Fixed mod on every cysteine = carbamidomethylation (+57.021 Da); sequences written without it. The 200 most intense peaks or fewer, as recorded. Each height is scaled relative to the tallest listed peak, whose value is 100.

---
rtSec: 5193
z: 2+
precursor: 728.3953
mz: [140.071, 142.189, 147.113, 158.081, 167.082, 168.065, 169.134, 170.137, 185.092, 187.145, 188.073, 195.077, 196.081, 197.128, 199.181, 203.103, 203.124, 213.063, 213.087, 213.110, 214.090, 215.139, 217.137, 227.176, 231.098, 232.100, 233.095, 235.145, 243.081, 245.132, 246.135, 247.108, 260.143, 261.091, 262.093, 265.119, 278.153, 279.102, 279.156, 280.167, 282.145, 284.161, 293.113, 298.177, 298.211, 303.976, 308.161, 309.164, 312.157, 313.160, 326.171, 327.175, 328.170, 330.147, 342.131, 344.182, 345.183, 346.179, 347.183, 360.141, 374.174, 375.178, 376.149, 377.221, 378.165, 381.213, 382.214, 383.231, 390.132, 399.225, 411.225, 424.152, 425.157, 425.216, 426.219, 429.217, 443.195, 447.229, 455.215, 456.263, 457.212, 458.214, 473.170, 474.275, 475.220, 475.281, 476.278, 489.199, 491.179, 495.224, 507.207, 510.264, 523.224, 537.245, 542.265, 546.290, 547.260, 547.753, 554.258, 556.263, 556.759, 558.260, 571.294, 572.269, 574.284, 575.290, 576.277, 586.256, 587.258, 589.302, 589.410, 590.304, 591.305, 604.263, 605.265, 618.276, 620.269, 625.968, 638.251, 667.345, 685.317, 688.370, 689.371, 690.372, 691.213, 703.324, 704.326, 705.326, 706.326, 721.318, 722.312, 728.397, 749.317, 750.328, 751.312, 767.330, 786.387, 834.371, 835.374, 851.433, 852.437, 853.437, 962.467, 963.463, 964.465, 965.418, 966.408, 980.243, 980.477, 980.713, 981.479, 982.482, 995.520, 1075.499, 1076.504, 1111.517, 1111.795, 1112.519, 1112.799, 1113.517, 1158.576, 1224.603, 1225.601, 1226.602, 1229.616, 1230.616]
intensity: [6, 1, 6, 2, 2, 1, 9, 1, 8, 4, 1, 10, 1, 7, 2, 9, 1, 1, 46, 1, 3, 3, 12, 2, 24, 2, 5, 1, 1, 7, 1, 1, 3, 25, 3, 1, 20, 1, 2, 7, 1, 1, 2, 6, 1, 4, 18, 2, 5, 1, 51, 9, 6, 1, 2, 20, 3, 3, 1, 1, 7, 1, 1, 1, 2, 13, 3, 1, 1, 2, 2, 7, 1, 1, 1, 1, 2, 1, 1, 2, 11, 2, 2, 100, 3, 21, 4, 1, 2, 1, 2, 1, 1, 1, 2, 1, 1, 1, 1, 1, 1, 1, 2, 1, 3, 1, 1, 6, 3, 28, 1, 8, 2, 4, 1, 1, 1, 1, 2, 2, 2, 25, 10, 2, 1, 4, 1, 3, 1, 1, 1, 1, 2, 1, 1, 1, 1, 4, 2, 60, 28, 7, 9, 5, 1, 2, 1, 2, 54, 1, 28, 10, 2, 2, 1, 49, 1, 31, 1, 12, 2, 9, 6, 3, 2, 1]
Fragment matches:
a2 199.18
b2 227.18
b3 298.21
y3 425.22
y4 554.26
y5 667.35
precursor(2+) 728.40
y8 995.52
y9 1158.58
y10 1229.62
y10 isotope 1230.62
What it could be:
#1 ILAYSQLLESYR (prob. 0.90)
Modifications: none | Elemental formula: C67H106N16O20 | Backbone bonds with an ion: 6 of 11 | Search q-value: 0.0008 | Taxon: Danio rerio | Neutral mass: 1454.776 Da | Order not shown by the fragments: S5-L7, S10-R12
Looks chimeric with: ETIMEYVDPVMK (2+, m/z 727.85): y1 147.11, b2 231.10, y2 278.15, b3 344.18, y3 377.22, y4 474.28, b4 475.22, y5 589.30, b5 604.26, y6 688.37, b6 767.33, y7 851.43, y8 980.48, y9 1111.52, y10 1224.60

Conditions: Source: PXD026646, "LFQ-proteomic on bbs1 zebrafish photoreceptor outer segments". Organism: Danio rerio. Sample conditions: material: photoreceptor outer segments (retina); genotype: bbs1 knockout; time: adult, 5 months; extract: sucrose gradient enriched outer segments. The digest was prepared with trypsin. Instrument: Q Exactive HF; fragmentation: HCD.